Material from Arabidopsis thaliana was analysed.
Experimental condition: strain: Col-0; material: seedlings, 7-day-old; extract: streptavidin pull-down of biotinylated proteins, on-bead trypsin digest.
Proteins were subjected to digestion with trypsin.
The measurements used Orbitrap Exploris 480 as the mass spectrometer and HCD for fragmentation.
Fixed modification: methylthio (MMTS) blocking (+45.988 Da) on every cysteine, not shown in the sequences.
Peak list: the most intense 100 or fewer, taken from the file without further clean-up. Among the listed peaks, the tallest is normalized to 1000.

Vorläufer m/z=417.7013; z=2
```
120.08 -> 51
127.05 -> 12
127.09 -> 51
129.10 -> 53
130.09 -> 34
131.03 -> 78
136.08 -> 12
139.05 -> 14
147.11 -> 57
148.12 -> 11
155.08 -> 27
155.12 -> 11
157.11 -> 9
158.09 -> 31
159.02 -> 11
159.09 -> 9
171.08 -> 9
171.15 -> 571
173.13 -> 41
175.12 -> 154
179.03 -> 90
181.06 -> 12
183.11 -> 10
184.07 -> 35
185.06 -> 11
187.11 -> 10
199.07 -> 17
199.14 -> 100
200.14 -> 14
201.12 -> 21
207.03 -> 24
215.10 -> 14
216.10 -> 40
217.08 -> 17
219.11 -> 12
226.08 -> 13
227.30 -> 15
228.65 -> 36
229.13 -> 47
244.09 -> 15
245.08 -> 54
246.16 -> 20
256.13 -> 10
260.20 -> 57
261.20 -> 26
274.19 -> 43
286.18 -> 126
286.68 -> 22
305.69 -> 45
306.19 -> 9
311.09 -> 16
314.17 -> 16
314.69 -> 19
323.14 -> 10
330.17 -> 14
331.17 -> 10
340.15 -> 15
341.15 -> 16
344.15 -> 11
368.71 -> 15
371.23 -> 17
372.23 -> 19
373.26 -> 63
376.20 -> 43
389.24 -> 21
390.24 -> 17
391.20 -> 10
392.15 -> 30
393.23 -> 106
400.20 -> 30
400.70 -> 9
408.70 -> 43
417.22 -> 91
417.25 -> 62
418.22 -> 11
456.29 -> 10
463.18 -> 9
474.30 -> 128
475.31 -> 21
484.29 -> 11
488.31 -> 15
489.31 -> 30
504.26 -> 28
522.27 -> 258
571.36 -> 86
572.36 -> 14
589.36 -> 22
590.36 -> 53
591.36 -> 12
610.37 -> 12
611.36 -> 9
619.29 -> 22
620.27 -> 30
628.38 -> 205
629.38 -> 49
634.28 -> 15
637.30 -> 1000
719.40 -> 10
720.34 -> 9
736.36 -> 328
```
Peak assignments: 175.12 y1, 274.19 y2, 373.26 y3, 474.30 y4, 571.36 y5, 286.18 y5 2+, 628.38 y6, 314.69 y6 2+, 207.03 b2, 157.11 y1-H2O, 158.09 y1-NH3, 456.29 y4-H2O, 228.65 y4-H2O 2+, 610.37 y6-H2O, 611.36 y6-NH3, 305.69 y6-H2O 2+, 179.03 a2, 408.70 precursor-H2O 2+, 256.13 GPT internal, 286.68 y5 2+ M+1, 306.19 y6-H2O 2+ M+1, 475.31 y4 M+1, 572.36 y5 M+1, 629.38 y6 M+1
Top candidate: GCGPTVVR
Posterior probability: 0.99
Competing matches: none found
PTMs: only the fixed ones; Elemental formula: C33H59N11O10S2; Theoretical neutral mass: 833.3888 Da; Precursor mass error: -0.9 ppm; Bonds covered: 6 of 7; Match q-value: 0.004; Neutral mass: 833.388 Da; Order not shown by the fragments: G1-C2